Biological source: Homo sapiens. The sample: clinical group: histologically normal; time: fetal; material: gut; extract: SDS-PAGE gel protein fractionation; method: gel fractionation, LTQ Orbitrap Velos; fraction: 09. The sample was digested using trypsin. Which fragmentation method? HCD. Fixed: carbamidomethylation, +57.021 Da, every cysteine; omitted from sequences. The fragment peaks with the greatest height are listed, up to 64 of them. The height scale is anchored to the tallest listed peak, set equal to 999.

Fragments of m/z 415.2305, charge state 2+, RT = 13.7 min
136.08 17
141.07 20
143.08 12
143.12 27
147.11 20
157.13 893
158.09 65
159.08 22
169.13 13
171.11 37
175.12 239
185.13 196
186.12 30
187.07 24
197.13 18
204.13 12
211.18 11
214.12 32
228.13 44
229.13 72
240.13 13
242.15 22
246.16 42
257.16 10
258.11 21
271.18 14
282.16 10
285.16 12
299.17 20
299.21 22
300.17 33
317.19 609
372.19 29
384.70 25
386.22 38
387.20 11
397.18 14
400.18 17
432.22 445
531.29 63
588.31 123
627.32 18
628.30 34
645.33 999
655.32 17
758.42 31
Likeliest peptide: ALGGVN[+0.9840]AAR (prob. 99%)
Molecular formula: C34H60N12O12 | Intensity explained: 92% | Backbone bonds with an ion: 8 of 8 | From protein: Calcium-activated chloride channel regulator 1 (CLCA1, A8K7I4) | Residues: 677-685 | Protein's organism: Homo sapiens | Observed mass: 828.446 Da | Residues whose order the peaks leave open: none
Fragment annotation: 143.08 = int(AA); 143.12 = int(LG-CO); 157.13 = a2+; 158.09 = y1-NH3+; 159.08 = int(N[+0.9840]A-CO); 171.11 = int(LG); 175.12 = y1+; 185.13 = b2+; 187.07 = int(N[+0.9840]A); 214.12 = int(GGV); 228.13 = int(LGG); 229.13 = y2-NH3+; 242.15 = b3+; 246.16 = y2+; 258.11 = int(N[+0.9840]AA); 271.18 = a4+; 299.17 = b4+; 300.17 = y3-NH3+; 317.19 = y3+; 432.22 = y4+; 531.29 = y5+; 588.31 = y6+; 628.30 = y7-NH3+; 645.33 = y7+; 758.42 = y8+